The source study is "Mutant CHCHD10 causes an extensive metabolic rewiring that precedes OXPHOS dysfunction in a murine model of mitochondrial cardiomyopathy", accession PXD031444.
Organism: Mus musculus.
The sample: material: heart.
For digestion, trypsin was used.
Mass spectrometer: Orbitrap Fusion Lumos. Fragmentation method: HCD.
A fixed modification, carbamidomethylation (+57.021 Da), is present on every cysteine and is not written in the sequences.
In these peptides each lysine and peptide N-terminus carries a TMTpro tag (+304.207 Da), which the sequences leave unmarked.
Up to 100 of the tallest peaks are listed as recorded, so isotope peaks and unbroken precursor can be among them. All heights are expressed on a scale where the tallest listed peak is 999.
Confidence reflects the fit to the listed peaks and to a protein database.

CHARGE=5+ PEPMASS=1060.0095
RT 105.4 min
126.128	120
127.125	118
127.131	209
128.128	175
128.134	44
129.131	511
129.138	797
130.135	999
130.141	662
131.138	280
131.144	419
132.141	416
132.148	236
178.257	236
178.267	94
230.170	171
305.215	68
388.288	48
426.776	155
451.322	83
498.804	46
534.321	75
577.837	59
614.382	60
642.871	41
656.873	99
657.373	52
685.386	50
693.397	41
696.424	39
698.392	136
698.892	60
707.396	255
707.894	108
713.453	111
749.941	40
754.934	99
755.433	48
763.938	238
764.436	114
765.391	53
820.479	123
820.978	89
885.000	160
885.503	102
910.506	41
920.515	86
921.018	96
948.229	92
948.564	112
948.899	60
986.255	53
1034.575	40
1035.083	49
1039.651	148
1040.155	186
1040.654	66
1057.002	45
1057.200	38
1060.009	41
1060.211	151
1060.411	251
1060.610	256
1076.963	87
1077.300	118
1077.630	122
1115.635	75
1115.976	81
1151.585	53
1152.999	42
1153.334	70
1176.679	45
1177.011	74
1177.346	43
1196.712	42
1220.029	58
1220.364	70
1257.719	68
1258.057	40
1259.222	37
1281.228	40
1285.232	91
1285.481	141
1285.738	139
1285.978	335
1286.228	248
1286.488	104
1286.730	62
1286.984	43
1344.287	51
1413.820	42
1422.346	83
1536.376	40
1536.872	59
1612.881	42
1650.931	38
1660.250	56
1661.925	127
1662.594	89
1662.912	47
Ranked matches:
1) KDGSASGTTLLEALDCILPPTRPTDKPLRLPLQDVYK: 99%
Modifications: only the fixed ones
Molecular formula: C212[13C]28H400N52[15N]8O69S
Explained intensity: 74%
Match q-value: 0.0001
From protein: Elongation factor 1-alpha 1 (Eef1a1, P10126)
Species: Mus musculus
Neutral mass: 5295.011 Da
Order taken from the database: K1-D2, G3-S4, G7-T8, L14-D15, C16-L18, P19-D25, K26-D34
Fragment ions:
ion	m/z
reporter	126.128
reporter	127.125
reporter	127.131
reporter	128.128
reporter	128.134
reporter	129.131
reporter	129.138
reporter	130.135
reporter	130.141
reporter	131.138
reporter	131.144
reporter	132.141
reporter	132.148
whole tag	305.215
b2^2	426.776
y1	451.322
b4^2	498.804
b5^2	534.321
b6^2	577.837
y2	614.382
b8^2	656.873
b8^2 M+1	657.373
y3-NH3	696.424
b9-H2O^2	698.392
b9-H2O^2 M+1	698.892
b9^2	707.396
b9^2 M+1	707.894
y3	713.453
b10-H2O^2	754.934
b10-H2O^2 M+1	755.433
b10^2	763.938
b10^2 M+1	764.436
b11^2	820.479
b11^2 M+1	820.978
b12^2	885.000
b12^2 M+1	885.503
b13^2	920.515
b13^2 M+1	921.018
y19^3	948.229
y19^3 M+1	948.564
y19^3 M+2	948.899
b15^2	1034.575
b15^2 M+1	1035.083
y12^2	1039.651
y12^2 M+1	1040.155
y12^2 M+2	1040.654
p^5	1060.009
p^5 M+1	1060.211
p^5 M+2	1060.411
p^5 M+3	1060.610
y22^3	1076.963
y22^3 M+1	1077.300
y22^3 M+2	1077.630
y24^3	1152.999
y24^3 M+1	1153.334
y25^3	1176.679
y25^3 M+1	1177.011
y25^3 M+2	1177.346